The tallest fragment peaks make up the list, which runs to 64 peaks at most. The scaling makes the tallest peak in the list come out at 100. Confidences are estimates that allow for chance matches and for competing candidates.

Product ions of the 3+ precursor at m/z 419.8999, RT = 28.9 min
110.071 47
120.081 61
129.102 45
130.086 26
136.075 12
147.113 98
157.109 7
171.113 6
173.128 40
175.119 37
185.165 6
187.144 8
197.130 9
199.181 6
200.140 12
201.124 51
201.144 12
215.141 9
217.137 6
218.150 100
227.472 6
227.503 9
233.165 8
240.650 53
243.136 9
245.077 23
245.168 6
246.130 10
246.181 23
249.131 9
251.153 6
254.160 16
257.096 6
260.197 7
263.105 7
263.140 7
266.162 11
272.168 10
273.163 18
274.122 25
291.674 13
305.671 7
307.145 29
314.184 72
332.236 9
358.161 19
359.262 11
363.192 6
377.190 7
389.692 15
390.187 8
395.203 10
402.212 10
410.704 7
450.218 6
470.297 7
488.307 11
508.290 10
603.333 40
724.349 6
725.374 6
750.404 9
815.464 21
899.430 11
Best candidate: HKELFDELVK
Confidence: near certain, 99%
Molecular formula: C58H92N14O17
Precursor error: +1.1 ppm
Explained intensity: 39%
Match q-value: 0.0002
From protein: Adenosine kinase (ADK, A0AAA9TAD8)
Taxon: Bos taurus
Measured neutral mass: 1256.678 Da
Annotation: [(110.071, "immonium H"), (120.081, "immonium F"), (129.102, "y1-H2O+"), (130.086, "y1-NH3+"), (147.113, "y1+"), (246.130, "b4-NH3++"), (246.181, "y2+"), (249.131, "b2-NH3+"), (266.162, "b2+"), (358.161, "DEL internal"), (359.262, "y3+"), (377.190, "b3-H2O+"), (395.203, "b3+"), (450.218, "b7++"), (470.297, "y4-H2O+"), (488.307, "y4+"), (508.290, "b4+"), (603.333, "y5+"), (750.404, "y6+"), (899.430, "b7+")]

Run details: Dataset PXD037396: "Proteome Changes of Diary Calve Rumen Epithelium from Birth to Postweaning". The sample material stems from Bos taurus. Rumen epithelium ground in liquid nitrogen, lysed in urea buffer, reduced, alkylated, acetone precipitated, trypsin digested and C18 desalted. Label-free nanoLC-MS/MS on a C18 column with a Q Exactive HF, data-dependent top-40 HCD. Protease used: trypsin. Fragmentation was carried out by HCD, with Q Exactive HF as the instrument.